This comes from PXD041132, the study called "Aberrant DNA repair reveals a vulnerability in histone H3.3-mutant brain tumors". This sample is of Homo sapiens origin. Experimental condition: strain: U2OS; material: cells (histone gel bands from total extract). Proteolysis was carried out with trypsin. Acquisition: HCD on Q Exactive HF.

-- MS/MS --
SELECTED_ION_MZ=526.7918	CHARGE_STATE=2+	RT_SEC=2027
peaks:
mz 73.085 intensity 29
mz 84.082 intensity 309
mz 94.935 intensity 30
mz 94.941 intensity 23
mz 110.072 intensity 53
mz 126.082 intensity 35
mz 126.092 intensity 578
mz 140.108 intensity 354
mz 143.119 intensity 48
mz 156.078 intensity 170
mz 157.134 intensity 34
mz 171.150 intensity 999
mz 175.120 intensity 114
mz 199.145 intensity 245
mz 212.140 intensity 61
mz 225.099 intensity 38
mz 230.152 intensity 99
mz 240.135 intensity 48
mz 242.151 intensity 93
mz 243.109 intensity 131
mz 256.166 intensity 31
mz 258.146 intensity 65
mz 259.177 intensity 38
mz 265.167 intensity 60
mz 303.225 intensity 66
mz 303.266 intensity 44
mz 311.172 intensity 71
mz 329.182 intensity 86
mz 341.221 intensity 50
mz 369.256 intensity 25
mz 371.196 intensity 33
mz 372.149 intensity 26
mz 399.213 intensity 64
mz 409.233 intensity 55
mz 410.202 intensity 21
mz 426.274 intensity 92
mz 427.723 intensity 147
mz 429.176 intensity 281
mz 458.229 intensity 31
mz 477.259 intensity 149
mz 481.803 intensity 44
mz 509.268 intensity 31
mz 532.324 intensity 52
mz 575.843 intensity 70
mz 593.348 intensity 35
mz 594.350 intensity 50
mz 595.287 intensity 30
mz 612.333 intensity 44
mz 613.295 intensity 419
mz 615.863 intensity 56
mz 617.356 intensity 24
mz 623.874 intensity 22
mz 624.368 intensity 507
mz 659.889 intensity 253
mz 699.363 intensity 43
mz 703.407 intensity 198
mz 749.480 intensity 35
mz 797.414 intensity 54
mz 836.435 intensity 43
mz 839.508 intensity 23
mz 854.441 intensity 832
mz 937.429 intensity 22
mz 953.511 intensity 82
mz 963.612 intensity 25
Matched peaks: 156.078 y1 +H; 243.109 y2 +S; 372.149 y3 +E; 429.176 y4 +G; 613.295 y5 +K(+56.03); 797.414 y6 +K(+56.03); 399.213 y6++; 854.441 y7 +G; 427.723 y7++; 953.511 y8 +V; 477.259 y8++; 199.145 b2 +VV; 256.166 b3 +G; 341.221 b6++ +K(+56.03)K(+56.03)G; 225.099 y2-H2O; 595.287 y5-H2O; 836.435 y7-H2O; 171.150 a2; 242.151 internal GK(+56.03); 371.196 internal K(+56.03)GE; 426.274 internal GK(+56.03)K(+56.03); 458.229 internal K(+56.03)GES; 110.072 immonium H
Potential peptides:
1. VVGK(+56.03)K(+56.03)GESH, high, 90%
Mods: propionylation on K4 and propionylation on K5
Theoretical neutral mass: 1051.5662 Da
Mass error: +2.7 ppm
Intensity explained: 52%
Bond coverage: 8 of 8
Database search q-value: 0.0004
Source protein: Thioredoxin-like protein 1 (TXNL1, O43396)
Precursor neutral mass: 1051.569 Da